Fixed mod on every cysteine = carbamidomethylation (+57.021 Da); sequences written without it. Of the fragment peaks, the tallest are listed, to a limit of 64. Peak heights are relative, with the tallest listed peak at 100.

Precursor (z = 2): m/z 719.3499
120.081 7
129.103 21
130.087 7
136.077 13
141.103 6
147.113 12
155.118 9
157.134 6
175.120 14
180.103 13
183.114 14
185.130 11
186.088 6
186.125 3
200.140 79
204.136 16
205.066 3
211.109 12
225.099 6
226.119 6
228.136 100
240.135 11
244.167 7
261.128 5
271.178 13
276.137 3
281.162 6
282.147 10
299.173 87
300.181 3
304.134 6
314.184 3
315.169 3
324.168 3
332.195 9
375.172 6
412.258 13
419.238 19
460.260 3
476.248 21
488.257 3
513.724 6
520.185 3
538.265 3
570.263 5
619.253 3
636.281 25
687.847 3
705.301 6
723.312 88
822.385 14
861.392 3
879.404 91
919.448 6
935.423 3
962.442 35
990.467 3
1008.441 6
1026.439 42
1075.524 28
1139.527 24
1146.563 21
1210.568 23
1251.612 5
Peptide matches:
- NLALM(ox)GVSCGSQGK (confidence 0.99)
Modifications: oxidation on M5 | Elemental formula: C57H100N18O21S2 | Precursor neutral mass: 1436.685 Da | Order not shown by the fragments: N1-L2, G10-S11
Identified fragments:
- 147.113: y1 +K
- 204.136: y2 +G
- 332.195: y3 +Q
- 476.248: y5 +GS
- 636.281: y6 +C
- 723.312: y7 +S
- 822.385: y8 +V
- 879.404: y9 +G
- 1026.439: y10 +M(ox)
- 513.724: y10(2+)
- 1139.527: y11 +L
- 570.263: y11(2+)
- 1210.568: y12 +A
- 228.136: b2 +NL
- 299.173: b3 +A
- 412.258: b4 +L
- 962.442: b9
- 129.103: y1-H2O
- 130.087: y1-NH3
- 186.125: y2-H2O
- 314.184: y3-H2O
- 315.169: y3-NH3
- 619.253: y6-NH3
- 705.301: y7-H2O
- 861.392: y9-H2O
- 1008.441: y10-H2O
- 1075.524: y11-CH4SO
- 538.265: y11-CH4SO(2+)
- 1146.563: y12-CH4SO
- 211.109: b2-NH3
- 281.162: b3-H2O
- 282.147: b3-NH3
- 200.140: a2
- 271.178: a3
- 157.134: int. LA-CO
- 185.130: int. LA
- 186.088: int. QG
- 205.066: int. M(ox)G
- 261.128: int. LM(ox)
- 304.134: int. M(ox)GV

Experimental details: The specimen is from Arabidopsis thaliana. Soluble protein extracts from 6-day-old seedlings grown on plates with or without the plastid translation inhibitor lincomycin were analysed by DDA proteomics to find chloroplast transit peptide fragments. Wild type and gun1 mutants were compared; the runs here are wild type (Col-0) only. Experimental condition: strain: Col-0; genotype: wild type; material: seedlings (cotyledons); treatment: lincomycin; time: 6 days after sowing; extract: soluble protein fraction. The protease here was trypsin. Tandem mass spectra were obtained on Q Exactive.